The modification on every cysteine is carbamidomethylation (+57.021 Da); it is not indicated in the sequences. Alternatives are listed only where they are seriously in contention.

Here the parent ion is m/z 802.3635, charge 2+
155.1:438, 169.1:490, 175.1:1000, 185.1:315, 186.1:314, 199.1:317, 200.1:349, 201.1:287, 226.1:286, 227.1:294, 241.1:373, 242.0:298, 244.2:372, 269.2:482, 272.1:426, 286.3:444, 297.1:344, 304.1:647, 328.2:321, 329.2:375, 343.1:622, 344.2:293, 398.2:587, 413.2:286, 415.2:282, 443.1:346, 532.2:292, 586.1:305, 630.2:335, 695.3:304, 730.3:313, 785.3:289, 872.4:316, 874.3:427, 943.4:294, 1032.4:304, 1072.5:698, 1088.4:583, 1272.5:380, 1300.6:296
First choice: [Formyl]-REEESAAAAEVEER, probability 0.55
Measured neutral mass: 1602.712 Da
Explained peaks:
155.1:438 (?), 169.1:490 (?), 175.1:1000 (y1), 185.1:315 (b1), 186.1:314 (?), 199.1:317 (?), 200.1:349 (?), 201.1:287 (?), 226.1:286 (?), 227.1:294 (?), 241.1:373 (?), 242.0:298 (?), 244.2:372 (?), 269.2:482 (?), 272.1:426 (?), 286.3:444 (a2), 297.1:344 (b2-NH3), 304.1:647 (y2), 328.2:321 (?), 329.2:375 (?), 343.1:622 (?), 344.2:293 (?), 398.2:587 (?), 413.2:286 (?), 415.2:282 (a3 or y3-H2O), 443.1:346 (b3), 532.2:292 (y4), 586.1:305 (?), 630.2:335 (?), 695.3:304 (?), 730.3:313 (b6), 785.3:289 (?), 872.4:316 (b8), 874.3:427 (y8), 943.4:294 (b9), 1032.4:304 (y10), 1072.5:698 (b10), 1088.4:583 (?), 1272.5:380 (?), 1300.6:296 (b12)

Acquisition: The sample was sourced from Escherichia coli. Sample conditions: material: cells. The protein sample was treated with trypsin for digestion. The measurements were made on Orbitrap Fusion Lumos. Fragment m/z values are accurate only to about 0.5.